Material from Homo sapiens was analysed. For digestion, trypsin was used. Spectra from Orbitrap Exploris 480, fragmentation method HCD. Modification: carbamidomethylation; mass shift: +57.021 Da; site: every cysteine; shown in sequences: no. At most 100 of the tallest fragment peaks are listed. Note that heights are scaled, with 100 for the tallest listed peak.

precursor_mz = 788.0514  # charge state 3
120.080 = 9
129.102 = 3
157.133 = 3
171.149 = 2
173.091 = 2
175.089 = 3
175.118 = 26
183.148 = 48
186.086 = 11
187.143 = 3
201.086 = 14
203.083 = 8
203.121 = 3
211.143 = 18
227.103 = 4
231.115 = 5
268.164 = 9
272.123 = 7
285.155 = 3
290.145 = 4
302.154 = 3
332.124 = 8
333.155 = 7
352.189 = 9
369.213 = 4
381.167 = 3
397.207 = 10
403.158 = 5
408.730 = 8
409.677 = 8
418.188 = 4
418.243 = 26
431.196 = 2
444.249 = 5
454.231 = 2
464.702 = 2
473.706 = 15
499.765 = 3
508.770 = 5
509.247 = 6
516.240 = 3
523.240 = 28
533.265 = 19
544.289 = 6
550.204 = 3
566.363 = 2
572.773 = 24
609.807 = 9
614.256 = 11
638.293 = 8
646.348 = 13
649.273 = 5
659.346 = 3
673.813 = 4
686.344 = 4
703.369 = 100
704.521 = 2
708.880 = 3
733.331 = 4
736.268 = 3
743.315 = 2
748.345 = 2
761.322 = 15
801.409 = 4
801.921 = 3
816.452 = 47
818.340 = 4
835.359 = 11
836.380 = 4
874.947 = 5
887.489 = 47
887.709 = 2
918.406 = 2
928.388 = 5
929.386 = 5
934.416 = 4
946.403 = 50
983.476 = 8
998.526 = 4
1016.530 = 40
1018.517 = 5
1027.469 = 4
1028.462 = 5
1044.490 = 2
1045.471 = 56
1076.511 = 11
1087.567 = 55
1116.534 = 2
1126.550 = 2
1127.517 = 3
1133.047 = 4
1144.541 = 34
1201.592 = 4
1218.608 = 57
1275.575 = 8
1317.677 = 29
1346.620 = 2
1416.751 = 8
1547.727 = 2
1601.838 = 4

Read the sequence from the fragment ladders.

The neutral mass is 2361.132 Da for the 3+ precursor at m/z 788.0514.

From the C-terminus, the y series, with water plus one proton (19.018) as its origin:
y1 175.118: +156.100 = R
y2 290.145: +115.027 = D
y3 418.243: +128.098 = K
y4 533.265: +115.022 = D
y5 646.348: +113.083 = L/I
y6 703.369: +57.021 = G
y7 816.452: +113.083 = L/I
y8 887.489: +71.037 = A
y9 1016.530: +129.041 = E
y10 1087.567: +71.037 = A
y11 1218.608: +131.041 = M
y12 1317.677: +99.069 = V
y13 1416.751: +99.074 = V
y15 1601.838: +185.087 = a gap (could be A + N, or G + Q, in either order)
From the last y ion to the whole peptide (MH+): 760.30 = residues left unassigned

b series, read from the N-terminus, beginning at a proton (1.007):
b2 211.143: +210.136 = a gap (could be L/I + P, in either order)
b3 268.164: +57.021 = G
b4 397.207: +129.043 = E
b5 454.231: +57.024 = G
b6 614.256: +160.025 = C(+57.02)
b7 761.322: +147.066 = F
b8 818.340: +57.018 = G
b9 946.403: +128.063 = Q
b10 1045.471: +99.068 = V
b11 1144.541: +99.070 = V
b12 1275.575: +131.034 = M
b13 1346.620: +71.045 = A

Combined: [gap 210.136]GEGCFGQVVMAEALGLDKDR. These steps give only the mass of each gap. Read L as L or I.

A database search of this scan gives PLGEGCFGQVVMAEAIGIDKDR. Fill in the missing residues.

PL accounts for the 210.136 gap (calc. 210.137).
Calculated mass 2361.146 Da; observed 2361.132 Da.

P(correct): 99%
Labelled peaks:
175.118  y1
290.145  y2
418.243  y3
533.265  y4
646.348  y5
703.369  y6
352.189  y6++
816.452  y7
408.730  y7++
887.489  y8
444.249  y8++
1016.530  y9
508.770  y9++
1087.567  y10
544.289  y10++
1218.608  y11
609.807  y11++
1317.677  y12
659.346  y12++
1416.751  y13
708.880  y13++
1601.838  y15
801.409  y15++
874.947  y16++
983.476  y18++
1076.511  y20++
1133.047  y21++
211.143  b2
268.164  b3
397.207  b4
454.231  b5
614.256  b6
761.322  b7
818.340  b8
946.403  b9
1045.471  b10
1144.541  b11
1275.575  b12
1346.620  b13
516.240  y4-NH3
686.344  y6-NH3
998.526  y9-H2O
499.765  y9-H2O++
1201.592  y11-NH3
743.315  b7-H2O
928.388  b9-H2O
929.386  b9-NH3
1027.469  b10-H2O
1127.517  b11-NH3
183.148  a2
369.213  a4
733.331  a7
918.406  a9
173.091  int(AE-CO)
175.089  int(MA-CO)
186.086  int(GQ)
201.086  int(AE)
203.083  int(MA)
203.121  int(VM-CO)
231.115  int(VM)
272.123  int(AEA)
285.155  int(GQV)
302.154  int(VMA)
332.124  int(MAE)
333.155  int(FGQ)
431.196  int(VMAE)
120.080  immonium F